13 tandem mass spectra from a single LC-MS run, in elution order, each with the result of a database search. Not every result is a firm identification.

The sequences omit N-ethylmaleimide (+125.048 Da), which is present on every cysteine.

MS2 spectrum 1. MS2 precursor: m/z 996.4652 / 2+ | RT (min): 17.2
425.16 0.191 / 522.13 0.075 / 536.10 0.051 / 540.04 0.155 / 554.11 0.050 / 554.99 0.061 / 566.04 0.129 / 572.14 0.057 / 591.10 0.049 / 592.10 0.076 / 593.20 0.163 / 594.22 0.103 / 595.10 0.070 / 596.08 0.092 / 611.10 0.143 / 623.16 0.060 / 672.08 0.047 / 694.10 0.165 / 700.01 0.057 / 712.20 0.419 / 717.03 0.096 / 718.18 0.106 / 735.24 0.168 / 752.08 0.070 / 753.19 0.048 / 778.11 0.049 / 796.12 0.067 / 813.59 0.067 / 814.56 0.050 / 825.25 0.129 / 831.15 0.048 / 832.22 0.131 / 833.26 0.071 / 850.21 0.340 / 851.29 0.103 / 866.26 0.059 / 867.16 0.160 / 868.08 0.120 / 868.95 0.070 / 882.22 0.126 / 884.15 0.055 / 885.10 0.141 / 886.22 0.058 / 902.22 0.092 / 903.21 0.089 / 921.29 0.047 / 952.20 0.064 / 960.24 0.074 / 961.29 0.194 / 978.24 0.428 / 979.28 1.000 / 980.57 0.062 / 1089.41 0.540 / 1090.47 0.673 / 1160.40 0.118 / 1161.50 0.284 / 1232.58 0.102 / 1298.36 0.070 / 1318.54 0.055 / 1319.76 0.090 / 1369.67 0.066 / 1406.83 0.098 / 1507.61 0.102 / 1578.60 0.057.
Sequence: NNNAATSSAAPAAGVAGSSNMK at M+1 - 55% or N[Deamidated]NNAATSSAAPAAGVAGSSNMK - 15% or NNN[Deamidated]AATSSAAPAAGVAGSSNMK - 10% or NN[Deamidated]NAATSSAAPAAGVAGSSNMK - 5%
Neutral mass: 1990.916 Da (M+1 peak)
Fragment annotation (best match): {"y5": 566.04, "y6": 623.16, "y7": 694.10, "y9": 850.21, "y10": 921.29, "y12": 1089.41, "y13": 1160.40, "y15": 1318.54, "y19 2+": 825.25, "y20 2+": 882.22, "b9": 831.15, "b10": 902.22, "y9-H2O": 832.22, "b10-H2O": 884.15, "b10-NH3": 885.10, "y9 isotope": 851.29, "b10-NH3 isotope": 886.22}

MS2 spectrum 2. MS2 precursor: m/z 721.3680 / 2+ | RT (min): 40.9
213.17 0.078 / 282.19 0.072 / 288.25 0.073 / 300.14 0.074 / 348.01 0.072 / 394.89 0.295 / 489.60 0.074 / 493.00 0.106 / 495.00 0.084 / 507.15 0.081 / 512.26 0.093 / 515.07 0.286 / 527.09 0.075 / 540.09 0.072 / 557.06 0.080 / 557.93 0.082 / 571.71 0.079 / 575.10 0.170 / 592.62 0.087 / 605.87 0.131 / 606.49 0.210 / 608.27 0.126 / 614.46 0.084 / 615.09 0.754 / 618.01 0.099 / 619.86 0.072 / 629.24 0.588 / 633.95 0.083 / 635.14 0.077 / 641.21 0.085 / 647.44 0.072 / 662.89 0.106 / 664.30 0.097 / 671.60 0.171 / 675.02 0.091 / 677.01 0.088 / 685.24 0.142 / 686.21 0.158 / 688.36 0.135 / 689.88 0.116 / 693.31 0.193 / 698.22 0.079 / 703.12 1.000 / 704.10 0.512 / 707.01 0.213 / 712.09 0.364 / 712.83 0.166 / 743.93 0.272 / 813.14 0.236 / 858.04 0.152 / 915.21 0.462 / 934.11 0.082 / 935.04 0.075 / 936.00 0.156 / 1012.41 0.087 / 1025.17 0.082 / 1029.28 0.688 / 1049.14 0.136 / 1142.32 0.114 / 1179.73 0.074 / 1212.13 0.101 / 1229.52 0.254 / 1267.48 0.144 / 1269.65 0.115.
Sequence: VLSINGNDPDEIR - 99%
PTMs: none | Molecular formula: C60H100N18O23 | Matched intensity: 43% | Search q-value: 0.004 | Neutral mass: 1440.721 Da | Stretches of unproven order: P9-D10
Fragment annotation: {"y2": 288.25, "y5": 629.24, "y7": 858.04, "y8": 915.21, "y9": 1029.28, "y10": 1142.32, "y10 2+": 571.71, "y11": 1229.52, "y11 2+": 615.09, "y12 2+": 671.60, "b2": 213.17, "b3": 300.14, "b5": 527.09, "b7": 698.22, "b8": 813.14, "b10": 1025.17, "b12": 1267.48, "b3-H2O": 282.19, "y4-NH3 or y9 2+": 515.07, "precursor-H2O 2+": 712.09}

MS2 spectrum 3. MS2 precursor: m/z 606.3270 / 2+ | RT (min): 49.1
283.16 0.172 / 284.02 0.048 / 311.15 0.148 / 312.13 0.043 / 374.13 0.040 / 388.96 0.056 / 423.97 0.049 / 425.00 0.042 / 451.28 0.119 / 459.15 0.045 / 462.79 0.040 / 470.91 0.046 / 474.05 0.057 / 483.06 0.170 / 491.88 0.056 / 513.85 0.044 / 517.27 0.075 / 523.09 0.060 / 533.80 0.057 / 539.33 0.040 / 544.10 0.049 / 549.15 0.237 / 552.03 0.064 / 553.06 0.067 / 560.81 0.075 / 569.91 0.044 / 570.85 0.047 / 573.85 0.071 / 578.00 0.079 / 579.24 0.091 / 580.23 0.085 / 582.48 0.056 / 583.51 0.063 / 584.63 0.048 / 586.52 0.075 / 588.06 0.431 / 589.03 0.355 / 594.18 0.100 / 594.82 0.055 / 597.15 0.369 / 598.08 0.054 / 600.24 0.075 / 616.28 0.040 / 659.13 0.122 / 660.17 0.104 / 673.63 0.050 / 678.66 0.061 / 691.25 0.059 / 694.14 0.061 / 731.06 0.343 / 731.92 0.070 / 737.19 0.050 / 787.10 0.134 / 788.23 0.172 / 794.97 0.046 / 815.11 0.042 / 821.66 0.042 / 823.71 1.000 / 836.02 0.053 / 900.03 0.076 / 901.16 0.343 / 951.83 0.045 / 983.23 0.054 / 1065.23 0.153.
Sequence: YFIQAAQELK at M+1 - 98%
PTMs: none | Molecular formula: C57H87N13O16 | Matched intensity: 18% | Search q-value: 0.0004 | Neutral mass: 1210.639 Da (M+1 peak) | Stretches of unproven order: Y1-F2, E8-K10
Fragment annotation: {"y3": 388.96, "y4": 517.27, "y5": 588.06, "y6": 659.13, "y7": 787.10, "b2": 311.15, "b3": 423.97, "b4": 552.03, "b6": 694.14, "a2": 283.16}

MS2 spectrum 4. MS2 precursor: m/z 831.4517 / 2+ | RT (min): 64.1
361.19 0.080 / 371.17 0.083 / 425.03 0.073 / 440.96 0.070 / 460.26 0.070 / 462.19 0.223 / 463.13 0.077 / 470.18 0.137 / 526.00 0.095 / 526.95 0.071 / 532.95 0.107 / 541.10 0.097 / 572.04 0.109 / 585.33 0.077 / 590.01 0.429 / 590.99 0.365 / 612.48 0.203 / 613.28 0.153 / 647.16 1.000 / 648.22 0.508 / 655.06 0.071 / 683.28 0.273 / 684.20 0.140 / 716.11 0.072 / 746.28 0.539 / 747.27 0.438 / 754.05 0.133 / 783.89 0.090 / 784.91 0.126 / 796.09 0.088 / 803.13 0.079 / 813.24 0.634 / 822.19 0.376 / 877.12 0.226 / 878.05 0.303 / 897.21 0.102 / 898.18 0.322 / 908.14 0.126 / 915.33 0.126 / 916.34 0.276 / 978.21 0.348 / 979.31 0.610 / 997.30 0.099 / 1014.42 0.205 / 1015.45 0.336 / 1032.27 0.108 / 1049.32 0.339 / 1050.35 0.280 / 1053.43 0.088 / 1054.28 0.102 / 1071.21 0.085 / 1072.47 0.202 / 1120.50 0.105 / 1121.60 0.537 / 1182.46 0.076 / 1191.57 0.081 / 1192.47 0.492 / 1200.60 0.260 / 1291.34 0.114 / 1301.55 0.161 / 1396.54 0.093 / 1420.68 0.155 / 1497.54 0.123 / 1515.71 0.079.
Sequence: LQEVAAATMVGGATLTK at M+1 - 99%
PTMs: none | Molecular formula: C71H125N19O24S | Matched intensity: 49% | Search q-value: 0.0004 | Neutral mass: 1660.889 Da (M+1 peak) | Stretches of unproven order: L1-E3, L15-K17
Fragment annotation: {"y3": 361.19, "y4": 462.19, "y5": 532.95, "y6": 590.01, "y7": 647.16, "y8": 746.28, "y9": 877.12, "y10": 978.21, "y11": 1049.32, "y12": 1120.50, "y13": 1191.57, "b3": 371.17, "b4": 470.18, "b5": 541.10, "b7": 683.28, "b9": 915.33, "b10": 1014.42, "b11": 1071.21, "y11-NH3": 1032.27, "b9-H2O": 897.21, "b10-NH3": 997.30, "b11-H2O": 1053.43, "b11-NH3": 1054.28, "b13-NH3": 1182.46, "b15-NH3": 1396.54, "b16-NH3": 1497.54, "a7": 655.06, "precursor-H2O 2+": 822.19, "y4 isotope": 463.13, "y7 isotope": 648.22, "b7 isotope": 684.20, "y11 isotope": 1050.35}

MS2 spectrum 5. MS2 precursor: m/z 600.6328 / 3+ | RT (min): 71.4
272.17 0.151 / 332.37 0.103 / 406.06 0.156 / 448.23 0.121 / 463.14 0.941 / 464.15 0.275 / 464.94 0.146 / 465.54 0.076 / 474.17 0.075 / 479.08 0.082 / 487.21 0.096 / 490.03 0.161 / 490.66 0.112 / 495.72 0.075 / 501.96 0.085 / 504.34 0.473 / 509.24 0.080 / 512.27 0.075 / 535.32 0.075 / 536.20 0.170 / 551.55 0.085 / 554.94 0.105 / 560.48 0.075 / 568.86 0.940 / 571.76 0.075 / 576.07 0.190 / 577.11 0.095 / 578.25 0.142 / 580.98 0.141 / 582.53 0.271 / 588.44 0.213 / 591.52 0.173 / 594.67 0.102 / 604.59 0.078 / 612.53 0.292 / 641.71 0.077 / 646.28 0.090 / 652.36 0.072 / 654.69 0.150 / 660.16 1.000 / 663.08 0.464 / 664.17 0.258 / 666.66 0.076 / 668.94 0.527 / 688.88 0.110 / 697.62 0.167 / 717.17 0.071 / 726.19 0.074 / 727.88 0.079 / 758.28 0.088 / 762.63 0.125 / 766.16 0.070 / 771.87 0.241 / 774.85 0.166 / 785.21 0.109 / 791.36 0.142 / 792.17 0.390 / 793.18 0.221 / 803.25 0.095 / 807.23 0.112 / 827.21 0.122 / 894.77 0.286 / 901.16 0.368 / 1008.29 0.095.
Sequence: AWEHIQEIESLGGMAK at M+1 - 99%
PTMs: none | Molecular formula: C79H123N21O25S | Matched intensity: 54% | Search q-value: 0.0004 | Neutral mass: 1798.877 Da (M+1 peak) | Stretches of unproven order: A1-I8, G13-M14
Fragment annotation: {"y4": 406.06, "y5": 463.14, "y6": 576.07, "y7": 663.08, "y8": 792.17, "b8 2+": 504.34, "b9 2+": 568.86, "b10 2+": 612.53, "b11 2+": 668.94, "b14 2+": 791.36, "b15 2+": 827.21, "b11-H2O 2+ or b11-NH3 2+": 660.16, "b12 2+ or y13-H2O 2+": 697.62, "y5 isotope": 464.15, "y6 isotope": 577.11, "y7 isotope": 664.17, "y8 isotope": 793.18}

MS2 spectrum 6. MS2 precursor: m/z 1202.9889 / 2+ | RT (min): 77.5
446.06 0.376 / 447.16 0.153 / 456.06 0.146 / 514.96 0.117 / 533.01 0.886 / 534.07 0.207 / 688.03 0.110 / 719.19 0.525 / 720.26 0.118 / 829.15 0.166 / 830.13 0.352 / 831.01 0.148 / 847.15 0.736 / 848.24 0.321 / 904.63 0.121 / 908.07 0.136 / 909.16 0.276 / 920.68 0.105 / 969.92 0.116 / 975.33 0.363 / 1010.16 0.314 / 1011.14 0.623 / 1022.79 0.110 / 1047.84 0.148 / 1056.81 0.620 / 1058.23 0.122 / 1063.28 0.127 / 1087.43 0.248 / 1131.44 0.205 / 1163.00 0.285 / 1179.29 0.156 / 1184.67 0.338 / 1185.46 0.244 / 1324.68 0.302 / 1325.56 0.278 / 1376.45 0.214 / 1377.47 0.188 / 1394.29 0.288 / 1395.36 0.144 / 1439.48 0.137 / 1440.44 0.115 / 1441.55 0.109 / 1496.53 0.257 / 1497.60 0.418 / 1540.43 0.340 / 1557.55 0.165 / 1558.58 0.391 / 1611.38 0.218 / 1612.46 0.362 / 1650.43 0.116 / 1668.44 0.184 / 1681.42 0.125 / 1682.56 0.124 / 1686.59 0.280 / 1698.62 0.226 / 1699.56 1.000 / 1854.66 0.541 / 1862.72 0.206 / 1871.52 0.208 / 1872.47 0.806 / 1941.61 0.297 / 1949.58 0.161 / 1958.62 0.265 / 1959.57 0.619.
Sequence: YEYSYSDGDQWYQ[Deamidated]WSPDSK - 50% or YEYSYSDGDQWYQWSPDSK at M+1 - 25% or YEYSYSDGDQ[Deamidated]WYQWSPDSK - 15%
Neutral mass: 2403.963 Da
Fragment annotation (best match): {"y4": 446.06, "y5": 533.01, "y6": 719.19, "y8": 1011.14, "y12": 1497.60, "y13": 1612.46, "y14": 1699.56, "y15": 1862.72, "y16": 1949.58, "y16 2+": 975.33, "y17 2+": 1056.81, "b3": 456.06, "b7": 908.07, "b11": 1394.29, "b12": 1557.55, "b13": 1686.59, "b14": 1872.47, "b15": 1959.57, "y9-H2O": 1179.29, "y17-H2O 2+": 1047.84, "b5-H2O": 688.03, "b11-H2O": 1376.45, "b12-NH3": 1540.43, "b13-H2O": 1668.44, "b15-H2O": 1941.61, "a4 or y5-H2O": 514.96, "y4 isotope": 447.16, "y5 isotope": 534.07, "y6 isotope": 720.26, "b11-H2O isotope": 1377.47, "b11 isotope": 1395.36}

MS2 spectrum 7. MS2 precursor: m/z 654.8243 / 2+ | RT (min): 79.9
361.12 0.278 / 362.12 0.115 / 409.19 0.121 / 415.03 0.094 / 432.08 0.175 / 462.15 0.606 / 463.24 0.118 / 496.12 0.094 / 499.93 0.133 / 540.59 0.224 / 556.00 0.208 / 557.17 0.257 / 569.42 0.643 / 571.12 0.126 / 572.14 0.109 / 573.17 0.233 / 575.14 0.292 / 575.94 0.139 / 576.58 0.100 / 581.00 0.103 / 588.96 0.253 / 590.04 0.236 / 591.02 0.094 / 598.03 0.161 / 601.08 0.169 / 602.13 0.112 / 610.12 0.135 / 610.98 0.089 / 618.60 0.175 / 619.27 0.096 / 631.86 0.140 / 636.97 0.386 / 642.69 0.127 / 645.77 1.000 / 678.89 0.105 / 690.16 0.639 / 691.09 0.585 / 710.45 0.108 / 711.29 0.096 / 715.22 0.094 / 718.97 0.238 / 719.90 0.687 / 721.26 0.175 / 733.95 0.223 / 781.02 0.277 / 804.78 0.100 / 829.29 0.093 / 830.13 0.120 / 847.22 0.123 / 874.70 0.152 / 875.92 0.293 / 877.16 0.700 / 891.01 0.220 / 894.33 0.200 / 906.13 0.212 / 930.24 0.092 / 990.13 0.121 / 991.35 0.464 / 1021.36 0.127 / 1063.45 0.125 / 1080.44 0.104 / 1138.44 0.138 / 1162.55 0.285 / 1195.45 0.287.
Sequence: IGFNWDLTGER at M+1 - 90% or IGFN[Deamidated]WDLTGER - 5%
PTMs: none | Molecular formula: C59H86N16O18 | Matched intensity: 25% | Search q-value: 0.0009 | Neutral mass: 1307.634 Da (M+1 peak) | Stretches of unproven order: I1-G2, F3-N4, G9-R11
Fragment annotation (best match): {"y3": 361.12, "y4": 462.15, "y5": 575.14, "y6": 690.16, "y9 2+": 569.42, "b4": 432.08, "y5-H2O": 557.17, "b4-NH3": 415.03, "b5-NH3": 601.08, "b6-H2O": 715.22, "b7-NH3": 829.29, "b8-NH3": 930.24, "y4 isotope": 463.24, "y5 isotope": 575.94}

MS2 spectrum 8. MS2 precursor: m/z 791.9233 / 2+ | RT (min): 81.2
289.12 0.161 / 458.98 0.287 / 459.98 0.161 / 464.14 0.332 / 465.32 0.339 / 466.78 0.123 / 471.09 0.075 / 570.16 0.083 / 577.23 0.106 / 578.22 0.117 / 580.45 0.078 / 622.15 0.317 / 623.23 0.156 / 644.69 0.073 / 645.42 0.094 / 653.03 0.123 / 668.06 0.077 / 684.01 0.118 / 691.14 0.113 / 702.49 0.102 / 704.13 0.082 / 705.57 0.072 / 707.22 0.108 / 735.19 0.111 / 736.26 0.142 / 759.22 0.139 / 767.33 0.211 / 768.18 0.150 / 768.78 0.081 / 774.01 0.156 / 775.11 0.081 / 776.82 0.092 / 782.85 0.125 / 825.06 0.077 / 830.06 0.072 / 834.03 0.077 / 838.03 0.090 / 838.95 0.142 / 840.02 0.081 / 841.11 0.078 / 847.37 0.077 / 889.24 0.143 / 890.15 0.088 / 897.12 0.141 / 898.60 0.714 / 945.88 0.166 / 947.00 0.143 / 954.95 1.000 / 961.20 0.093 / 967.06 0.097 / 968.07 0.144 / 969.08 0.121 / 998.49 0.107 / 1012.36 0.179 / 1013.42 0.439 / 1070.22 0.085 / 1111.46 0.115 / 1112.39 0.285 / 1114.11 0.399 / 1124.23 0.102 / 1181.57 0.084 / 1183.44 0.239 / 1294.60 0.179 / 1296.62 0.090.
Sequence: SQALAVN[Deamidated]YIYGLGGR - 75% or SQALAVNYIYGLGGR at M+1 - 15%
Neutral mass: 1581.832 Da
Fragment annotation (best match): {"y3": 289.12, "y5": 458.98, "y6": 622.15, "y7": 735.19, "y8": 898.60, "y9": 1013.42, "y10": 1112.39, "y11": 1183.44, "y12": 1296.62, "b5": 471.09, "b6": 570.16, "b9": 961.20, "b11": 1181.57, "b12": 1294.60, "b7-NH3": 668.06, "b8-H2O": 830.06, "precursor-H2O 2+": 782.85, "y6 isotope": 623.23}

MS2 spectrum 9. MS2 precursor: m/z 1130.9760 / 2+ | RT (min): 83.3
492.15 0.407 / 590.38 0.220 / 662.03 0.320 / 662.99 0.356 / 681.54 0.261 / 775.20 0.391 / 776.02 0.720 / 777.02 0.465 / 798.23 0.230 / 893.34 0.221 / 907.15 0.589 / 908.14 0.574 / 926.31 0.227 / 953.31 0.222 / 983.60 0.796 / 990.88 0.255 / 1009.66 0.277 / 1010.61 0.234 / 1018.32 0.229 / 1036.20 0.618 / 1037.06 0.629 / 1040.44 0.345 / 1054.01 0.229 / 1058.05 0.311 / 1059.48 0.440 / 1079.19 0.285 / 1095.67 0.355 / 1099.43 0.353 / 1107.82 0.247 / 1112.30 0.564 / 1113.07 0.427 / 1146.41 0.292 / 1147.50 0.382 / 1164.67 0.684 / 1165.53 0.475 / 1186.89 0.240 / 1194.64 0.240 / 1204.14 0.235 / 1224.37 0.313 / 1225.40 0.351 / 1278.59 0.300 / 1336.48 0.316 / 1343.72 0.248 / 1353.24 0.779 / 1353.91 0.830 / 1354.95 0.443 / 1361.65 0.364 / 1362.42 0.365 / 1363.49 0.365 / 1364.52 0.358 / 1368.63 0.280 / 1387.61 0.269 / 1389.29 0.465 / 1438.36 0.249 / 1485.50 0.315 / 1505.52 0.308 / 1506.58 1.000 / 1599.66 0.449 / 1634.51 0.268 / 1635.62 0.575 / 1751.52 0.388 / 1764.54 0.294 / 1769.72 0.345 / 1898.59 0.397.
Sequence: YMTTEECIQEMN[Deamidated]GLESEK - 55% or YMTTEECIQ[Deamidated]EMNGLESEK - 35% or other - 10%
Neutral mass: 2259.937 Da
Fragment annotation (best match): {"y4": 492.15, "y6": 662.03, "y11": 1278.59, "y12": 1506.58, "y13": 1635.62, "y14": 1764.54, "b9": 1224.37, "b12": 1599.66, "b14": 1769.72, "b15": 1898.59}

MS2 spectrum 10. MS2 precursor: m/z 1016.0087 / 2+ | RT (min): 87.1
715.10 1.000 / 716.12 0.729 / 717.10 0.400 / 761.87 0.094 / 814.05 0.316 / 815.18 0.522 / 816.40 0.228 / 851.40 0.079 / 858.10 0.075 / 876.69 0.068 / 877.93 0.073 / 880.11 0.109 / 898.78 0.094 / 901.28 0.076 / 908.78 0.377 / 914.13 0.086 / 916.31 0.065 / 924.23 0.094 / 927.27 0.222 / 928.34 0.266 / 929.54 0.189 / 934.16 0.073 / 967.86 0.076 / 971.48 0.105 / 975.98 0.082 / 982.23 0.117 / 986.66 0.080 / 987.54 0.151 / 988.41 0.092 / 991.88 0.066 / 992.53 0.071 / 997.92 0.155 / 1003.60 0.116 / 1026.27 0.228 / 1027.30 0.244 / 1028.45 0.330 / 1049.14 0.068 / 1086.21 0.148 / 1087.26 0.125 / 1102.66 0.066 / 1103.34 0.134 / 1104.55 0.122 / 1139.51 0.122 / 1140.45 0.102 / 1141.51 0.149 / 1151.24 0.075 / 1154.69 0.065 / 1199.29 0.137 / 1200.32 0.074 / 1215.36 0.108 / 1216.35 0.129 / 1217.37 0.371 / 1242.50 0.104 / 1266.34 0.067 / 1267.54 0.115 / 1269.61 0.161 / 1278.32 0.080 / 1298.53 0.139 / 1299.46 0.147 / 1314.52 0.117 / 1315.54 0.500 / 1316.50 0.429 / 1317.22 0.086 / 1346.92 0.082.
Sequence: none found
Neutral mass: 2030.003 Da

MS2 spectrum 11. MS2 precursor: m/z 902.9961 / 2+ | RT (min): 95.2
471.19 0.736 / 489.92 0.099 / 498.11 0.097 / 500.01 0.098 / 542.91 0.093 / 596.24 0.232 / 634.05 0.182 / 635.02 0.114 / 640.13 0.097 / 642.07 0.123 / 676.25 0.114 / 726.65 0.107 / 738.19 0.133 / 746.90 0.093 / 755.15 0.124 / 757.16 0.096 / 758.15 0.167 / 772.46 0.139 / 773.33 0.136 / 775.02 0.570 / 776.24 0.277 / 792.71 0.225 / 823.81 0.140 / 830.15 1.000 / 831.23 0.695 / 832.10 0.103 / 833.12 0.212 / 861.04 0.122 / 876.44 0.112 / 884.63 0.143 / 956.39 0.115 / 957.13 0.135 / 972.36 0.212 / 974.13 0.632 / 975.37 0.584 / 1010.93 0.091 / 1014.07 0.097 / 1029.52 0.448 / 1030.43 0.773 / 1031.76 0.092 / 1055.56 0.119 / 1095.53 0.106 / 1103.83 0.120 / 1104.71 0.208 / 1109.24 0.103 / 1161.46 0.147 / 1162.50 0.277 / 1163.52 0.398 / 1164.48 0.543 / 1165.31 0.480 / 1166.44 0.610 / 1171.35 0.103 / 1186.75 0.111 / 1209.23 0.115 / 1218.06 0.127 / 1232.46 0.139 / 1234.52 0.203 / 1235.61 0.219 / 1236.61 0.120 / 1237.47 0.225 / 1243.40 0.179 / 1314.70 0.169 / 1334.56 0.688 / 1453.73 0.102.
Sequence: MLFVAGGVGAAPVYPQVK at M+1 - 45% or other - 55%
Neutral mass: 1803.978 Da (M+1 peak)
Fragment annotation: {"y4": 471.19, "y5": 634.05, "y7": 830.15, "y9": 972.36, "y10": 1029.52, "b7": 676.25, "b8": 775.02, "b11": 974.13, "b8-H2O": 757.16}

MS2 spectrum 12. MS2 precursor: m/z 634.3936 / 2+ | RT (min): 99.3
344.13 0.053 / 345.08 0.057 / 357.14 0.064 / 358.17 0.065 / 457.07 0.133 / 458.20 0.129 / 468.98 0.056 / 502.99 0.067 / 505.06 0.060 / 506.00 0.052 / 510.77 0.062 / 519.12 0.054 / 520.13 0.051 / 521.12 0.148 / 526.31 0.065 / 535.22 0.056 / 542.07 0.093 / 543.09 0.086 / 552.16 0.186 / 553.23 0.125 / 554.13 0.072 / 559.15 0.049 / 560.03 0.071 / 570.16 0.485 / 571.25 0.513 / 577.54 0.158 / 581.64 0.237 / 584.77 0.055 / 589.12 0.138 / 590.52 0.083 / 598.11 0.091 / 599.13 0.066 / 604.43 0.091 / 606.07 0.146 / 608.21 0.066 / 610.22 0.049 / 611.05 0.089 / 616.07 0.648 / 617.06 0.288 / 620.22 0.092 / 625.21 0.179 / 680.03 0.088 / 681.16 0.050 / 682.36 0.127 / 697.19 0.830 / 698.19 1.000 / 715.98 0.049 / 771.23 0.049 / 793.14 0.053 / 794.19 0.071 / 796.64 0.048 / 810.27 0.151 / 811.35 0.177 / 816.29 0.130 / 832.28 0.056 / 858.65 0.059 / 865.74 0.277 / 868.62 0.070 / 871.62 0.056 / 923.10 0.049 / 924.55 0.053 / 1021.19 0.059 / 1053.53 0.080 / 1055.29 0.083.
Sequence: LTELLPAALGIR at M+1 - 99%
PTMs: none | Molecular formula: C58H103N15O16 | Matched intensity: 22% | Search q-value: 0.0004 | Neutral mass: 1266.773 Da (M+1 peak) | Stretches of unproven order: L1-E3, P6-L9, G10-R12
Fragment annotation: {"y3": 345.08, "y7": 697.19, "y8": 810.27, "b3": 344.13, "b4": 457.07, "b5": 570.16, "b5-H2O": 552.16, "a5": 542.07}

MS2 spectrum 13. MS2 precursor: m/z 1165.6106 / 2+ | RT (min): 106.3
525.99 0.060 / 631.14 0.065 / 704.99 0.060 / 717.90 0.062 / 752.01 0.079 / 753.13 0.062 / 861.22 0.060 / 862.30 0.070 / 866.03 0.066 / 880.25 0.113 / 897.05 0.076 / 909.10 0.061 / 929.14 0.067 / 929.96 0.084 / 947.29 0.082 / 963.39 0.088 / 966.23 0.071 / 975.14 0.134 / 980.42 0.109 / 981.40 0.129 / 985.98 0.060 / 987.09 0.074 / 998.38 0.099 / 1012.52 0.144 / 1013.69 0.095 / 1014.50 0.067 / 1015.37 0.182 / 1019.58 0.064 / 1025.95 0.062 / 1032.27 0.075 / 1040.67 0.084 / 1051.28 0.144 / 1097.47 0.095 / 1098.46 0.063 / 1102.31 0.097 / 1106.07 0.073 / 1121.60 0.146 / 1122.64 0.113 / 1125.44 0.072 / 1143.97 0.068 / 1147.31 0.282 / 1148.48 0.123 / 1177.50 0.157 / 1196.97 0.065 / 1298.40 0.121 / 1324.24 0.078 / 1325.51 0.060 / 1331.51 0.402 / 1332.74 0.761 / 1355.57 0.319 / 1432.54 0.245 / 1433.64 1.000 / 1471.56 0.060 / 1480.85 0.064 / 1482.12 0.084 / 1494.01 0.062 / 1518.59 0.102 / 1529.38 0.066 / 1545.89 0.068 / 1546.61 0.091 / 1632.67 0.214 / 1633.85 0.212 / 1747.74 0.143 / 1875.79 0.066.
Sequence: EVLLQNSITPIQQFSYTYGK at M+1 - 85% or other - 15%
PTMs: none | Molecular formula: C107H165N25O33 | Matched intensity: 19% | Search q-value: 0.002 | Neutral mass: 2329.207 Da (M+1 peak) | Stretches of unproven order: E1-N6, S7-I8, P10-S15, Y16-K20
Fragment annotation: {"y5": 631.14, "y11": 1331.51, "y12": 1432.54, "y14": 1632.67, "b9": 998.38, "b8-NH3": 880.25, "b9-H2O": 980.42, "b9-NH3": 981.40, "y14 isotope": 1633.85}

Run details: The protease here was trypsin. Setup: Orbitrap Fusion Lumos, CID. Low-resolution MS/MS; allow 0.5 m/z on fragment masses.